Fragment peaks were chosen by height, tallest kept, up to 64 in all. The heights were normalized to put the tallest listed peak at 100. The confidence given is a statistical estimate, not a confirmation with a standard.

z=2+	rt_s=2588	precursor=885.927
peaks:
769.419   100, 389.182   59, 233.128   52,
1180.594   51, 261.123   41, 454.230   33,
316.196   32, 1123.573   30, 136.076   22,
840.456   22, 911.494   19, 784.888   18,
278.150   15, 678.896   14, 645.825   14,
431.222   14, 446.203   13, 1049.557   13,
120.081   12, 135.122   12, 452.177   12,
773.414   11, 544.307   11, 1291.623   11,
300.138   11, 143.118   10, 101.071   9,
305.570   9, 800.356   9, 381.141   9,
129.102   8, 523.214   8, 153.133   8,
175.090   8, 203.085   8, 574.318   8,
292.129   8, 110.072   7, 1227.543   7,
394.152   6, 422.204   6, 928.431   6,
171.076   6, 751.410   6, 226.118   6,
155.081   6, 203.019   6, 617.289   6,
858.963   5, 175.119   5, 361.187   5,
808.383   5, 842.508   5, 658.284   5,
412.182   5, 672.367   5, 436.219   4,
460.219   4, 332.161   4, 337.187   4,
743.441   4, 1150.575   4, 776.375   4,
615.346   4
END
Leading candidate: MAPYQGPDAAPGALDYK(+6.02) (prob. 99%)
Modifications: a heavy SILAC label on K17
Molecular formula: C73[13C]6H117N19O25S
Bonds covered: 13 of 16
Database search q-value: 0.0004
Organism: Mus musculus
Precursor neutral mass: 1769.839 Da
Order not fixed by the main ion series: M1-A2, Y4-Q5, P7-D8
Peak assignments:
immonium Q: 101.071
y1-H2O: 135.122
immonium Y: 136.076
y1: 153.133
internal GP: 155.081
a2: 175.090
b2: 203.085
internal APG: 226.118
internal PY-CO: 233.128
internal PY: 261.123
internal YQ: 292.129
b3: 300.138
y2: 316.196
internal APY: 332.161
internal PYQ: 389.182
y3: 431.222
internal PYQG: 446.203
internal PGALD: 454.230
internal APYQ: 460.219
y4: 544.307
y5: 615.346
internal PGALDY: 617.289
y13-H2O^2: 645.825
internal PYQGPD: 658.284
y6: 672.367
y7-H2O: 751.410
y7: 769.419
y15-NH3^2: 776.375
y15^2: 784.888
y8: 840.456
y9: 911.494
y11: 1123.573
y12: 1180.594
b13: 1227.543
y13-NH3: 1291.623

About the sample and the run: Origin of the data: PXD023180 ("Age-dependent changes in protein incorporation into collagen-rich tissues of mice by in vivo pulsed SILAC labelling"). Derived from Mus musculus. Male mice were fed a heavy-lysine SILAC diet for 3-week pulses at different ages (weaning to 7 weeks, with or without a 3-week light chase; 12–15 weeks; 42–45 weeks). The study measured new protein incorporation into cartilage, bone, skin and plasma to follow proteome turnover during skeletal growth and ageing. Sample details: treatment: pulsed SILAC heavy lysine diet. Protein cleavage by trypsin. Fragmentation = HCD.